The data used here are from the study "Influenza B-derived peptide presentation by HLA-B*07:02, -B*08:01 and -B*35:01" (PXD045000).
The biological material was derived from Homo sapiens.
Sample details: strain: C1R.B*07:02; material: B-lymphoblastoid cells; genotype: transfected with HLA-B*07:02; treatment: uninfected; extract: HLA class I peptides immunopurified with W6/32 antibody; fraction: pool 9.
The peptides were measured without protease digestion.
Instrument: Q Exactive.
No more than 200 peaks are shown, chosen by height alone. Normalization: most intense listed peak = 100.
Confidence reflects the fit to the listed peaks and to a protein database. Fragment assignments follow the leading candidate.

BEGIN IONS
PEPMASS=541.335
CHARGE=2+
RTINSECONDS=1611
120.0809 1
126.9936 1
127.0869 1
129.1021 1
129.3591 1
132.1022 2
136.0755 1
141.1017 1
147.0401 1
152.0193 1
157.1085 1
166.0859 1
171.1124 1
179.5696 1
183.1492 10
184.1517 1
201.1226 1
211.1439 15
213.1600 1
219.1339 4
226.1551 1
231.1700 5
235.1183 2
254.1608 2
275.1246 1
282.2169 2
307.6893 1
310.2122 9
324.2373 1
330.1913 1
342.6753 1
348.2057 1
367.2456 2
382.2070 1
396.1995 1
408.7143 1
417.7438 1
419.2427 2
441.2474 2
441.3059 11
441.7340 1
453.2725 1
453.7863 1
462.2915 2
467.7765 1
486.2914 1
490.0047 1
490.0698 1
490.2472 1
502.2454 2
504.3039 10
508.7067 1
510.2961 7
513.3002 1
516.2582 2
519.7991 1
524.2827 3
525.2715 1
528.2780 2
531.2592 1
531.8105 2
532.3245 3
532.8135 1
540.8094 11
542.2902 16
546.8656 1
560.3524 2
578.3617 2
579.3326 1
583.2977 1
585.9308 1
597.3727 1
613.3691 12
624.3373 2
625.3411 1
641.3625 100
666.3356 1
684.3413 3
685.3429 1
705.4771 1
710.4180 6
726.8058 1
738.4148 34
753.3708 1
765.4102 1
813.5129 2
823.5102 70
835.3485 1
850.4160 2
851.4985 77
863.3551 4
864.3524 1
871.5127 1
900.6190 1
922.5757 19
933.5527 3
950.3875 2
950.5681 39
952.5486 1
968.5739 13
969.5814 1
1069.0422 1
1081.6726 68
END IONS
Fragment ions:
ion	m/z
y1+	132.1022
y2+	231.1700
y4+	441.3059
y5+	578.3617
y8+	968.5739
b2+	211.1439
b3+	367.2456
b4+	504.3039
b5+	641.3625
b6+	738.4148
b7+	851.4985
b8+	950.5681
y2-H2O+	213.1600
b4-H2O+	486.2914
b5-NH3+	624.3373
b7-NH3++	417.7438
a2+	183.1492
a5+	613.3691
a6+	710.4180
a8+	922.5757
p-H2O++	532.3245
int(HP)	235.1183
int(PR)	254.1608
int(HH)	275.1246
int(PLV)	310.2122
int(PRHH)	528.2780
a2+ M+1	184.1517
b5-NH3+ M+1	625.3411
y8+ M+1	969.5814
Top candidate: LPRHHPLVL
How sure: high
Modifications: none
Chemical formula: C51H84N16O10
Calculated mass: 1080.6556 Da
Backbone bonds with an ion: 8 of 8
Protein's organism: Homo sapiens
Measured neutral mass: 1080.655 Da